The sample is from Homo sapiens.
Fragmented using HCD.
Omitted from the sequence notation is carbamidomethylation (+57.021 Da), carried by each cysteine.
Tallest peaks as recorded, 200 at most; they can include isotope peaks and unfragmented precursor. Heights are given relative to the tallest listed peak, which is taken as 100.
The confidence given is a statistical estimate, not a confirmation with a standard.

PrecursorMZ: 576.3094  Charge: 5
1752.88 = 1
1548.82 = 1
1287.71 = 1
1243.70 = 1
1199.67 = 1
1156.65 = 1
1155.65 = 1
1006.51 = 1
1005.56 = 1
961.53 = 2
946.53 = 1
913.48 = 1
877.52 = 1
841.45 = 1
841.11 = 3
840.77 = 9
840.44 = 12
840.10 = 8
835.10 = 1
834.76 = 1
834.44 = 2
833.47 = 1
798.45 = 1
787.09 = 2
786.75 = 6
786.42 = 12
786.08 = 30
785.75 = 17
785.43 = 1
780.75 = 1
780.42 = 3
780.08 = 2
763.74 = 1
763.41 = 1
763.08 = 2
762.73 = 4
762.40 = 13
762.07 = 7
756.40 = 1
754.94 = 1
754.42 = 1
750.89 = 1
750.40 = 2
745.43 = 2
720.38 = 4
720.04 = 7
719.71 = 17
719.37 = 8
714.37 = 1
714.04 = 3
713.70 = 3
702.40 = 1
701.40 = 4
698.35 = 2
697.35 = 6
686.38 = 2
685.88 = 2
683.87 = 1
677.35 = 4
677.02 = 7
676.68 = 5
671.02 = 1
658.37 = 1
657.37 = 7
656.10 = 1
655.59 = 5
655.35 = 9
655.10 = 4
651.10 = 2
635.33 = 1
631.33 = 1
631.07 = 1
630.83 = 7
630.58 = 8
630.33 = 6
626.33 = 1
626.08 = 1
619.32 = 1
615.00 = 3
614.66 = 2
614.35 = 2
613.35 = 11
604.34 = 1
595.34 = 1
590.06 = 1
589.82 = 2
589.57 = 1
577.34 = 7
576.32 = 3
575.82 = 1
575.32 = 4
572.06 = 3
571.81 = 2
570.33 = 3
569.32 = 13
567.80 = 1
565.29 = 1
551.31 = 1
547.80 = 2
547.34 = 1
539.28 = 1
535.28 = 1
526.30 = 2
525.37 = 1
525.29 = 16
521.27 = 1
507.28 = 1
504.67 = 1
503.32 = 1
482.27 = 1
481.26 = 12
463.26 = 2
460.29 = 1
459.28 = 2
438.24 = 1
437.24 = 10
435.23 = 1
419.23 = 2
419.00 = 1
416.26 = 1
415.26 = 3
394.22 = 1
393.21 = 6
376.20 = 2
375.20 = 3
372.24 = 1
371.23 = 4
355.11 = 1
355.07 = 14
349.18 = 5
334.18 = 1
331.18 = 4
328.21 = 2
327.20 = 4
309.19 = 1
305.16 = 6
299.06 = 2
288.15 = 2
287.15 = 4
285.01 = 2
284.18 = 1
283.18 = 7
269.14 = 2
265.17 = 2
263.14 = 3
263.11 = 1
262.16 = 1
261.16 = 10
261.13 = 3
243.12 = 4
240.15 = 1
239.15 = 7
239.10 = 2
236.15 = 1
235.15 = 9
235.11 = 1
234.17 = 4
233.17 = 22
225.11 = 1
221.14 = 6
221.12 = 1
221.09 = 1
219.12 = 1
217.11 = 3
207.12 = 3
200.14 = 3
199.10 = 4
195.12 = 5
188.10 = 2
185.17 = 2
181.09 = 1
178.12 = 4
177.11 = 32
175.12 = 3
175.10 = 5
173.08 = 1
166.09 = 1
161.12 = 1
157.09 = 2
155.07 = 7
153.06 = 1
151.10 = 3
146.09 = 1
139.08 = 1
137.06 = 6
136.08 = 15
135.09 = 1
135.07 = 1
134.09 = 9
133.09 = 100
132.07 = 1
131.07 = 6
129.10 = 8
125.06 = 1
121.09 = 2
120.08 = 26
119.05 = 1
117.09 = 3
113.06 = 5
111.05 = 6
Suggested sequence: FLVYAKQWWREYLQIRPSHNSR
Confidence in the match: very strong
Not ruled out: none in contention
Explained intensity: 33%; Order taken from the database: F1-L2, W9-R10, Q14-R16, P17-H19, N20-S21
Peak assignments:
ion	m/z
y1 +R	175.12
y3 +NS	376.20
y6 +PSH	697.35
y9++ +QIR	547.80
y10++ +L	604.34
y11++ +Y	685.88
y12++ +E	750.40
y14+++ +WR	614.66
y15+++ +W	676.68
y16+++ +Q	719.37
y17+++ +K	762.07
y18+++ +A	785.75
y19+++ +Y	840.10
b2 +FL	261.16
y9-NH3++	539.28
y10-H2O++	595.34
b7-NH3	833.47
a2	233.17
VYA internal	334.18
Imm-F	120.08
Imm-Y	136.08
Imm-F M+1	121.09
a2 M+1	234.17
b2 M+1	262.16
y14+++ M+1	615.00
y15+++ M+1	677.02
y15+++ M+2	677.35
y11++ M+1	686.38
y6 M+1	698.35
y16+++ M+1	719.71
y16+++ M+2	720.04
y16+++ M+3	720.38
y12++ M+1	750.89
y17+++ M+1	762.40
y18+++ M+1	786.08
y18+++ M+2	786.42
y18+++ M+3	786.75
y19+++ M+1	840.44
y19+++ M+2	840.77
y19+++ M+3	841.11